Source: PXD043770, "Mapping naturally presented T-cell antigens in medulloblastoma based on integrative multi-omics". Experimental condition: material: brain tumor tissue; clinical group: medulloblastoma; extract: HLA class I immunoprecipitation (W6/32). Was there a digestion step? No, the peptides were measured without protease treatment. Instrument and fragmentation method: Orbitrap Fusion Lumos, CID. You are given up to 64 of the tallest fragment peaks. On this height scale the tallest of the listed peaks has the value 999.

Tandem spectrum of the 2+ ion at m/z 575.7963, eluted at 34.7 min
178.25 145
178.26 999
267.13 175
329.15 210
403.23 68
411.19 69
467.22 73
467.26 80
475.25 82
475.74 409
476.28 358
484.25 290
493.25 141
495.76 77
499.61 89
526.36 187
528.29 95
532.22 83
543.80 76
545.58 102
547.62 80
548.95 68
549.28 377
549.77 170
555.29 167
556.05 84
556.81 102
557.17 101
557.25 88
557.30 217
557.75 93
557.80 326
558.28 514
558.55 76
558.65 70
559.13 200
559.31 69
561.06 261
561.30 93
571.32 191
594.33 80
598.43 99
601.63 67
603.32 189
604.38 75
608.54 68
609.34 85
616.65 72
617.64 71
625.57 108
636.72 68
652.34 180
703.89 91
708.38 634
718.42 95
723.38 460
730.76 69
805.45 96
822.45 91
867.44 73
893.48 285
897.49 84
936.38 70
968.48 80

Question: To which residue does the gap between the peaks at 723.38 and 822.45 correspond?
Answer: With a residue mass of 99.07, valine (V) matches the gap of 99.07.

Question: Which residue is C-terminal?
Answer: It is phenylalanine (F).

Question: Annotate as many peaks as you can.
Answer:
mz,ion
267.13,y2
652.34,y5
723.38,y6
822.45,y7
893.48,y8
329.15,b3
493.25,b9²⁺
411.19,b4-NH3
867.44,b8-NH3
968.48,b9-NH3
484.25,b9-H2O²⁺

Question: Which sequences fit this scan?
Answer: QEAVARQTTF
Conf.: confident, 99%

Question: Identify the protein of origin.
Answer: Oxysterol-binding protein-related protein 5 (OSBPL5, Q9H0X9), residues 735 to 744.